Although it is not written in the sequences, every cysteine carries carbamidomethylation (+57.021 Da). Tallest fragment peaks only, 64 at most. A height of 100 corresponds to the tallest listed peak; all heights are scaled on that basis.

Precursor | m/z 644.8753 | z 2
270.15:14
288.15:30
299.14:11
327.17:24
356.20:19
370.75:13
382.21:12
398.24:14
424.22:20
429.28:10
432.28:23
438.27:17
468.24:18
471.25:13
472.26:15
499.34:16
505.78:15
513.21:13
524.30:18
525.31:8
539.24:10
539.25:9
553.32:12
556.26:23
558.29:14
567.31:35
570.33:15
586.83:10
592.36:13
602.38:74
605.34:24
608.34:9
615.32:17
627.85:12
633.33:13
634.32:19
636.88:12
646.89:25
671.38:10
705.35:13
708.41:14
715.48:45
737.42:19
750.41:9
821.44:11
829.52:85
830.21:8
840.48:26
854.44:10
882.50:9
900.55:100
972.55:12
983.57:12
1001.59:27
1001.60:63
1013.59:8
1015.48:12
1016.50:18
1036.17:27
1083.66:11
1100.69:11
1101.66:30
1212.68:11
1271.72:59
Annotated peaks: b3-H2O 270.15, b3 288.15, int(NLAV) 398.24, y4 432.28, b6-H2O 556.26, y12-H2O^2 592.36, y6 602.38, y7 715.48, y8 829.52, y9 900.55, y10-H2O 983.57, y10 1001.60, y11-NH3 1083.66
Candidate: STVTANLAVTLAK (70%); else STVTANIAVTLAK (25%)
Precursor neutral mass: 1287.736 Da

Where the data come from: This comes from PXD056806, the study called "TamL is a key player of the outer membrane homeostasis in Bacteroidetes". The sample originates from Flavobacterium johnsoniae. Recorded for this sample: medium: CYE medium. Peptides were produced with trypsin as the protease. Which instrument? timsTOF Pro.